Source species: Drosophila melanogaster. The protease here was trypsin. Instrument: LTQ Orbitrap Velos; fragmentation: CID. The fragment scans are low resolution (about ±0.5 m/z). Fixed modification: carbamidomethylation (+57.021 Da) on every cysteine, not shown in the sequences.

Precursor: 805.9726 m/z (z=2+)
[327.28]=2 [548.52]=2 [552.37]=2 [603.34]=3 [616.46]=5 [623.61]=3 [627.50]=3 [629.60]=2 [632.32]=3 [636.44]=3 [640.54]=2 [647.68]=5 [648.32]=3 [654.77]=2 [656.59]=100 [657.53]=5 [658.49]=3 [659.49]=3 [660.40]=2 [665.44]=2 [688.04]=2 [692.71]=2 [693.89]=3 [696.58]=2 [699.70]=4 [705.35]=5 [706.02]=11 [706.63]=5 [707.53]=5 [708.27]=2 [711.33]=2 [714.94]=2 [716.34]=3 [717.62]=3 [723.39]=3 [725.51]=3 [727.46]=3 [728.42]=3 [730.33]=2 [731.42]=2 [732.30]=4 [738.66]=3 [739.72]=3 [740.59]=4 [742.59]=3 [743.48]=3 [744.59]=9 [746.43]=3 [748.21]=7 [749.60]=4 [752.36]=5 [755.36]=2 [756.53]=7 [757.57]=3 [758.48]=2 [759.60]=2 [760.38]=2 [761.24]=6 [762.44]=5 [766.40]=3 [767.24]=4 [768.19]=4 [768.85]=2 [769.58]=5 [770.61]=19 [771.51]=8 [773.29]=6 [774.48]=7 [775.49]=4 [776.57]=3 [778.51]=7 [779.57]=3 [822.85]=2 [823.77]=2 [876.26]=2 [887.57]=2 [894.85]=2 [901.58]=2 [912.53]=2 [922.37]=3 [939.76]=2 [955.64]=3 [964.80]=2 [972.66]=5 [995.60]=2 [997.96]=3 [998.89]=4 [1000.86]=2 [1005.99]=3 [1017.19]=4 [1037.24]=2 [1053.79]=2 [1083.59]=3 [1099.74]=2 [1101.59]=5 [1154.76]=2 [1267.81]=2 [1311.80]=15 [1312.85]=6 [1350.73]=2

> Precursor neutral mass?
By the relation M = (m/z − 1.00728) × 2, M is 1609.931 Da.

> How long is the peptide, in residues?
The peptide has 15 residues.

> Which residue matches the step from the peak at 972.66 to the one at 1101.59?
The difference is 128.93, which corresponds to glutamate (E), residue mass 129.04.

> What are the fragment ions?
- y6, 616.46
- y7, 744.59
- y9, 972.66
- y10, 1101.59
- y12, 1311.80
- y12^2, 656.59
- y13^2, 706.02
- b9, 995.60
- y7-17, 727.46
- y12+i, 1312.85

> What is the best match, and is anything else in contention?
SLVPLEDLQGVLSLK, probability 95%

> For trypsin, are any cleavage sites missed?
No, none.

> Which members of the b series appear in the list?
b9.

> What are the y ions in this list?
y6, y7, y9, y10, y12 and y13.